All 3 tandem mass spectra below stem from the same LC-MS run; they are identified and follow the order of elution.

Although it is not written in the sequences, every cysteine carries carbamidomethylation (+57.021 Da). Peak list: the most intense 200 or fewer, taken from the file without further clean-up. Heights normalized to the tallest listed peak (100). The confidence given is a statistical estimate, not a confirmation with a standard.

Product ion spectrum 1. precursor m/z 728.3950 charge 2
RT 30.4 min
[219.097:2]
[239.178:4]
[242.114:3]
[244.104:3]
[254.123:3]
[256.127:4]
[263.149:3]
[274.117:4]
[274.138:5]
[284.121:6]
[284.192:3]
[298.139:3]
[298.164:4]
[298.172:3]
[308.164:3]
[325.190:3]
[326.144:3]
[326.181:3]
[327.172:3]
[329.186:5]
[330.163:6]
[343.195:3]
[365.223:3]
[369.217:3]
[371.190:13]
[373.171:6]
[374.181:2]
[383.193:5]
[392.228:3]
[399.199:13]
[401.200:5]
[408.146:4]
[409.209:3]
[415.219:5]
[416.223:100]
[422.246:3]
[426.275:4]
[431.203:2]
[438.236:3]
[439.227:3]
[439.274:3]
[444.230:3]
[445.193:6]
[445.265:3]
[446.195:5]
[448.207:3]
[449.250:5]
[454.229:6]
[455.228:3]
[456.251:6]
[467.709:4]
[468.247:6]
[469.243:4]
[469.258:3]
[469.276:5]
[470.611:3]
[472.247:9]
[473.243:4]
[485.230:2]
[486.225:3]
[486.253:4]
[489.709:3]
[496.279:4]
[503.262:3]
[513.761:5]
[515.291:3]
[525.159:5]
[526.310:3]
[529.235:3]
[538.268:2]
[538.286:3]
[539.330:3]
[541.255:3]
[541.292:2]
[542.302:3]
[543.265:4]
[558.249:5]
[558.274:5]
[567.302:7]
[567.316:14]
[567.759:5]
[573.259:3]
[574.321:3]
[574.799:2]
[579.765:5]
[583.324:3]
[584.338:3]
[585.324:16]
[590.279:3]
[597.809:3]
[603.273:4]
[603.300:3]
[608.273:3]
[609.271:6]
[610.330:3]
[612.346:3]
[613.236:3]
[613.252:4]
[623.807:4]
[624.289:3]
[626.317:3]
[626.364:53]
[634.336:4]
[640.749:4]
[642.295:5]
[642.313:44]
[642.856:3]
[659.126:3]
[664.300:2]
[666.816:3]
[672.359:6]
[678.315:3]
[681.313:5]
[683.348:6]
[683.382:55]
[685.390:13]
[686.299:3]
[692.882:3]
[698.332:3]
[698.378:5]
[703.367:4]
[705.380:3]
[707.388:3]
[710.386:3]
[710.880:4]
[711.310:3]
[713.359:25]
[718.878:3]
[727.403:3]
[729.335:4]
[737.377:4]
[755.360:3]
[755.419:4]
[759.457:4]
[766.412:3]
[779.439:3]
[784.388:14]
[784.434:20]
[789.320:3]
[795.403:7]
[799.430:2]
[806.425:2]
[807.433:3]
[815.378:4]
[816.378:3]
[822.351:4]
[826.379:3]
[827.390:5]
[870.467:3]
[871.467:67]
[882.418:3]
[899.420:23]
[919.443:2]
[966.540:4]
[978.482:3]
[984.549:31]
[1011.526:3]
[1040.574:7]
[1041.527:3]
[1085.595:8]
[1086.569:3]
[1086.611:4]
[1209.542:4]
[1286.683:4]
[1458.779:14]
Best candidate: AVAETISTGPIPGSR, 0.99
Monoisotopic mass: 1454.7729 Da | Source protein: Phosphomethylpyrimidine synthase (thiC, B8GX84) | Observed mass: 1454.775 Da
Ions assigned:
416.223 → y4
871.467 → y9
683.382 → y7
626.364 → y6
984.549 → y10
784.434 → y8
585.324 → b6
567.316 → b6-H2O
399.199 → y4-NH3
371.190 → b4
472.247 → b5
1085.595 → y11
1040.574 → b11
454.229 → b5-H2O
672.359 → b7
415.219 → internal AETI
634.336 → y13-H2O^2
966.540 → y10-H2O
455.228 → b5-H2O M+1
692.882 → y14^2
242.114 → internal PGS
369.217 → internal TGPI
766.412 → y8-H2O
Further peaks fit a co-eluting peptide: DLDTLDAAPPSDAR, 2+, precursor 728.85. Ions: b4 445.193, b5 558.274, y7 713.359, b8 815.378, y9 899.420

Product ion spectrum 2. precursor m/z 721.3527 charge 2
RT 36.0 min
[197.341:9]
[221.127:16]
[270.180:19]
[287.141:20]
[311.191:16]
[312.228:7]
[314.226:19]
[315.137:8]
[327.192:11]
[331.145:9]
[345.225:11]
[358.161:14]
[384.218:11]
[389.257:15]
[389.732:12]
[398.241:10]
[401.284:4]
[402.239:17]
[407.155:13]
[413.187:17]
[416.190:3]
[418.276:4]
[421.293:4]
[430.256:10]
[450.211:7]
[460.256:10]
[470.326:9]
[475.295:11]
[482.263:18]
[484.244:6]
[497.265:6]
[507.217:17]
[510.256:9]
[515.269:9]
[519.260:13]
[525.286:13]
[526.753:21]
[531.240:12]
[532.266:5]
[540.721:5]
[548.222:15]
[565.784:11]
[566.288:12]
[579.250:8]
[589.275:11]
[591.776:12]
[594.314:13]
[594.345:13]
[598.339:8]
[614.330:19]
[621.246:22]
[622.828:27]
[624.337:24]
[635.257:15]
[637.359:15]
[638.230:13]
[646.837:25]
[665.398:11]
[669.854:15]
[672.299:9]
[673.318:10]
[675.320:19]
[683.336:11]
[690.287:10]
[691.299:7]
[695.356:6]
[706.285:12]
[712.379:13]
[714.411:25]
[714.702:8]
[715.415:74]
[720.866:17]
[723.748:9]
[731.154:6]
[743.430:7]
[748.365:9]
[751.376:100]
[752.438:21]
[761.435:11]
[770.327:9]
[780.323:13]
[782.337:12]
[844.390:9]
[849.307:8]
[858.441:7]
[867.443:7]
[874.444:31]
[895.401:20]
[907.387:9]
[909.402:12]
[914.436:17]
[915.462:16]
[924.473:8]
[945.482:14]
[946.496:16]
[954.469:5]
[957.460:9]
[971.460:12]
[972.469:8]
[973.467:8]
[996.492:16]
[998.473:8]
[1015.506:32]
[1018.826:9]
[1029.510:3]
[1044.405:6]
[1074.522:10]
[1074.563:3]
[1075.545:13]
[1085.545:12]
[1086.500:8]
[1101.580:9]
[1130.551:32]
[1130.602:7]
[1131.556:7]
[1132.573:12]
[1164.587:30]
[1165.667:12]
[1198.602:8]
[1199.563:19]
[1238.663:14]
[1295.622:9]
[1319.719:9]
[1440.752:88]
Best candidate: LELDGYGYEGGLR, 0.90
Monoisotopic mass: 1440.6885 Da | Source protein: TonB-dependent receptor (CCNA_00214, A0A0H3C421) | Observed mass: 1440.691 Da
Ions assigned:
751.376 → y7
1199.563 → y11
914.436 → y8
402.239 → y4
591.776 → y11-NH3^2
971.460 → y9
345.225 → y3
673.318 → b6-H2O
748.365 → b7
510.256 → b5-H2O
972.469 → y9 M+1
1086.500 → y10
973.467 → y9 M+2
Further peaks fit a co-eluting peptide: VVIGGAACPESIIR, 2+, precursor 721.39. Ions: b3 312.228, y6 714.411, y7 874.444, y8 945.482, b10 954.469

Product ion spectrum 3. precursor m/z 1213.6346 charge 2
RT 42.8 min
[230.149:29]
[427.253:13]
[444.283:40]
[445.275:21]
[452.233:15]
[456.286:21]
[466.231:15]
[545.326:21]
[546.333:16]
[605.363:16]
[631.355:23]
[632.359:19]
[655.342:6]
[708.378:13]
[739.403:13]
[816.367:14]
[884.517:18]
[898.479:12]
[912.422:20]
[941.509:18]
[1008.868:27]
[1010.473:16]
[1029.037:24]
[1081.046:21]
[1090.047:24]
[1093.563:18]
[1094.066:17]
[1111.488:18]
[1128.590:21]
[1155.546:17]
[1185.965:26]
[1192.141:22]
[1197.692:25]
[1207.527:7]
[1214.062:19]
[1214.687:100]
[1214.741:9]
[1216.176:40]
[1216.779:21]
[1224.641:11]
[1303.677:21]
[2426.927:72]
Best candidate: GLAELFPNWKEEGAPLETPVTK, 0.90
Monoisotopic mass: 2425.2529 Da | Source protein: Electron transfer flavoprotein-ubiquinone oxidoreductase (fzeA, A0A0H3C7Z9) | Observed mass: 2425.255 Da
Ions assigned:
444.283 → y4
230.149 → y2-H2O
1090.047 → b20^2
631.355 → b6
545.326 → y5
1081.046 → b20-H2O^2
1128.590 → y20^2
632.359 → b6 M+1
884.517 → y8
546.333 → y5 M+1
427.253 → y4-NH3
898.479 → y16^2

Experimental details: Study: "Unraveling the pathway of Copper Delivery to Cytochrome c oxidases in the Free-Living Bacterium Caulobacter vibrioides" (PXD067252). Species: Caulobacter vibrioides NA1000. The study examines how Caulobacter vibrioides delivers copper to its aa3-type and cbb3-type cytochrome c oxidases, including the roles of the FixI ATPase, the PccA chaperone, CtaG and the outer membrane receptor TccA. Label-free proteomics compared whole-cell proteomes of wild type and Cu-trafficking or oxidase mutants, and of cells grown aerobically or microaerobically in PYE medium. Sample details: strain: NA1000; material: whole cells. Digestion of the proteins employed trypsin. For these measurements the instrument was timsTOF Pro.